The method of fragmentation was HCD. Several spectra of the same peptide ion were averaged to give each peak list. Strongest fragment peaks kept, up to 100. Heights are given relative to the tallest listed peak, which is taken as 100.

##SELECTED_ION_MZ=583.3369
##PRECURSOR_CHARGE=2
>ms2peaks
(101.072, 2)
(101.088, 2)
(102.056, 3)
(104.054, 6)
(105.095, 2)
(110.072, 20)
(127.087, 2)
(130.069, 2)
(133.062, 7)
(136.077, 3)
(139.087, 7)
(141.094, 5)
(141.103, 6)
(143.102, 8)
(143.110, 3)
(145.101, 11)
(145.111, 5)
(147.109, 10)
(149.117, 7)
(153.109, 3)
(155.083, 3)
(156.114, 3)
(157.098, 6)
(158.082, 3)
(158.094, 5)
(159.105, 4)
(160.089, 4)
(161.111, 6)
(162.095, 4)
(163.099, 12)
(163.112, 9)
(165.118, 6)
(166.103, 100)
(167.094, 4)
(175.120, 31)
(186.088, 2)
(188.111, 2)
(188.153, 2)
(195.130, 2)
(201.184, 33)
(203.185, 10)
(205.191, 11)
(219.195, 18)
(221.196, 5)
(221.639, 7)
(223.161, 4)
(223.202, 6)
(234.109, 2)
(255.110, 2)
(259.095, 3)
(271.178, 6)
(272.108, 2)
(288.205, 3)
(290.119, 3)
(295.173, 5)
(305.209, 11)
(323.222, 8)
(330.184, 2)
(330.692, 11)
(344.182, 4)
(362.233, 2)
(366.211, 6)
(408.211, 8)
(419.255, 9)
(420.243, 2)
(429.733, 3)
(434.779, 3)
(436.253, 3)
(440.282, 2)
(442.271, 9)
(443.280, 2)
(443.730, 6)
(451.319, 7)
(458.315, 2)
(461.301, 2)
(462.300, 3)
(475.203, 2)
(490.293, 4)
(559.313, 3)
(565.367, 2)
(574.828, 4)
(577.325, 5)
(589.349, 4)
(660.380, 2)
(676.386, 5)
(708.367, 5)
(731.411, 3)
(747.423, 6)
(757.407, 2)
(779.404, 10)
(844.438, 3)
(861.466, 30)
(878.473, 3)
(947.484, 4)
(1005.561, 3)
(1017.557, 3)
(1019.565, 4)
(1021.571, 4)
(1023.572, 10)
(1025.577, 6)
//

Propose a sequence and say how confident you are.
[iTRAQ8plex]-NASMAVLR
Assignment confidence: 99%
Competing matches: nothing close

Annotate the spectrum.
104.05 -> M immonium, 158.09 -> y1-NH3, 175.12 -> y1, 271.18 -> y2-NH3, 272.11 -> int(ASM-H2O), 288.21 -> y2, 290.12 -> int(ASM), 295.17 -> y5^2, 305.21 -> tag ion, 330.18 -> y6-NH3^2, 419.26 -> b1, 458.32 -> y4, 462.30 -> a2, 490.29 -> b2, 559.31 -> b3-H2O, 574.83 -> prec-NH3^2, 577.33 -> b3, 589.35 -> y5, 676.39 -> y6, 708.37 -> b4, 747.42 -> y7, 779.40 -> b5, 878.47 -> b6

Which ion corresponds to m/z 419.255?
The identity of the m/z 419.255 peak is b1: the first residue (N), charge 1+.

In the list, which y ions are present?
y1, y2, y4, y5, y6 and y7.

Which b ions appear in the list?
b1, b2, b3, b4, b5 and b6.

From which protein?
Carbamoyl phosphate synthase large chain (carB, P00968), residues 266 to 273.